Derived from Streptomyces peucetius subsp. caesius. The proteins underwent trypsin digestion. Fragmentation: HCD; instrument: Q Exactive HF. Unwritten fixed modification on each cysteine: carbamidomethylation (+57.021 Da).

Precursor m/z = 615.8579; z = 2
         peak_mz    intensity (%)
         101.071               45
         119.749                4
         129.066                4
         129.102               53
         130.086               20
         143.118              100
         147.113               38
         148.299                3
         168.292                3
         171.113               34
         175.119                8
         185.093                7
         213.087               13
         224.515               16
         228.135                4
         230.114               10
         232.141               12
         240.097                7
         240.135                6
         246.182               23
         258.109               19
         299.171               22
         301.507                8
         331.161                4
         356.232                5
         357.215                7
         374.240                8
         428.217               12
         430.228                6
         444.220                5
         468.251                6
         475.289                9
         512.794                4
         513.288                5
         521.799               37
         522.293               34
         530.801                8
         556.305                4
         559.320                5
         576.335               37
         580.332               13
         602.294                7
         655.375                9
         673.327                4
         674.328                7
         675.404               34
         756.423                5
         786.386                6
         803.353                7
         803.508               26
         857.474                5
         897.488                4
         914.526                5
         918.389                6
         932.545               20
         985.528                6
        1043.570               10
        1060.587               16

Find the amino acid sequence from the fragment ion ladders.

At charge 2+, a precursor m/z of 615.8579 gives a neutral mass of 1229.701 Da.

y series, read from the C-terminus, beginning at water plus a proton (19.018):
y1 147.113: +128.095 = K
y2 246.182: +99.069 = V
y3 374.240: +128.058 = Q
y4 475.289: +101.049 = T
y5 576.335: +101.046 = T
y6 675.404: +99.069 = V
y7 803.508: +128.104 = K
y8 932.545: +129.037 = E
y9 1060.587: +128.042 = Q
How far from the last y ion to MH+? 170.12 = tentatively A + V, or G + L/I, order unknown

b-ion ladder, read starting at the N-terminus, from a single proton (1.007):
b2 171.113: +170.106 = tentatively A + V, or G + L/I, order unknown
b3 299.171: +128.058 = Q
b4 428.217: +129.046 = E
b5 556.305: +128.088 = K
b6 655.375: +99.070 = V
b7 756.423: +101.048 = T
b8 857.474: +101.051 = T
b9 985.528: +128.054 = Q
The gap from the last b ion to the whole peptide (MH+, less water) is 227.17, which corresponds to tentatively K + V, order unknown

That gives <gap 170.106>QEKVTTQVK; these steps do not settle the rest.

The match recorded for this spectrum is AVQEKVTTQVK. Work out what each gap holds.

The gap of 170.106 is AV, calculated 170.106.
Total: 1229.698 Da calculated, 1229.701 Da from the precursor.

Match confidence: 99%
Fragment assignments: 101.071 -> Imm-Q; 129.102 -> y1-H2O; 130.086 -> y1-NH3; 143.118 -> a2; 147.113 -> y1; 171.113 -> b2; 228.135 -> internal-VQ; 230.114 -> internal-TQ; 240.097 -> internal-QE-H2O; 246.182 -> y2; 258.109 -> internal-QE; 299.171 -> b3; 331.161 -> internal-TTQ; 356.232 -> y3-H2O; 357.215 -> y3-NH3; 374.240 -> y3; 428.217 -> b4; 430.228 -> internal-VTTQ; 475.289 -> y4; 521.799 -> y9-H2O^2; 522.293 -> y9-NH3^2; 530.801 -> y9^2; 556.305 -> b5; 576.335 -> y5; 580.332 -> y10^2; 655.375 -> b6; 675.404 -> y6; 756.423 -> b7; 803.508 -> y7; 857.474 -> b8; 914.526 -> y8-H2O; 932.545 -> y8; 985.528 -> b9; 1043.570 -> y9-NH3; 1060.587 -> y9